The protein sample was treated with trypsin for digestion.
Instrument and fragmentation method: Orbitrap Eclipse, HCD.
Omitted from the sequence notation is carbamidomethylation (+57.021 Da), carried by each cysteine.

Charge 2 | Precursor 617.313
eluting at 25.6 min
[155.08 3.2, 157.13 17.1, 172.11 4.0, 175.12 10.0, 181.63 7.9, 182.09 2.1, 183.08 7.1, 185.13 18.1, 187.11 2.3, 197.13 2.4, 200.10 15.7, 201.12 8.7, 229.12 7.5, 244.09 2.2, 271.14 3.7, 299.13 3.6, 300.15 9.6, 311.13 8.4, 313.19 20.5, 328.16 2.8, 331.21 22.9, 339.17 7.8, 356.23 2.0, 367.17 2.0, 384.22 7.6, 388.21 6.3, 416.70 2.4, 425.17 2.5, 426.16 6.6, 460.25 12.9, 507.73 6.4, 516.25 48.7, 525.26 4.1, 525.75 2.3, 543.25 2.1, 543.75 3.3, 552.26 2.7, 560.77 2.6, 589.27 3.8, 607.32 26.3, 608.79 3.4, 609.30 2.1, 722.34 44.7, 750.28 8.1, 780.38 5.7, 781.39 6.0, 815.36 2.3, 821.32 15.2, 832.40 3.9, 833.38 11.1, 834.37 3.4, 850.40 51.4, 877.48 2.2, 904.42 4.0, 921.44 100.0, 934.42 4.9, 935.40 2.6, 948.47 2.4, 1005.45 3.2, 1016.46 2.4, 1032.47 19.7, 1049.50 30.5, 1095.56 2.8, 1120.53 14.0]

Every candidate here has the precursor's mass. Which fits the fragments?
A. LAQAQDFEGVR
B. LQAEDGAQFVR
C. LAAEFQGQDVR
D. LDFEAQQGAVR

Best fit: A
Totals of matched b and y ions: 13 for A, 5 for B, 6 for C and 5 for D.

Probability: 0.99
Marked peaks: a2 157.13, int. AQ-CO 172.11, y1 175.12, b2 185.13, int. AQ 200.10, int. QD 244.09, int. AQA 271.14, b3 313.19, int. QAQ 328.16, y3 331.21, a4 356.23, b4 384.22, y7-H2O++ 416.70, y4 460.25, y9-H2O++ 516.25, y10-NH3++ 552.26, y10++ 560.77, y5 607.32, y6 722.34, y7-H2O 832.40, y7-NH3 833.38, y7 850.40, y8 921.44, y9-NH3 1032.47, y9 1049.50, y10 1120.53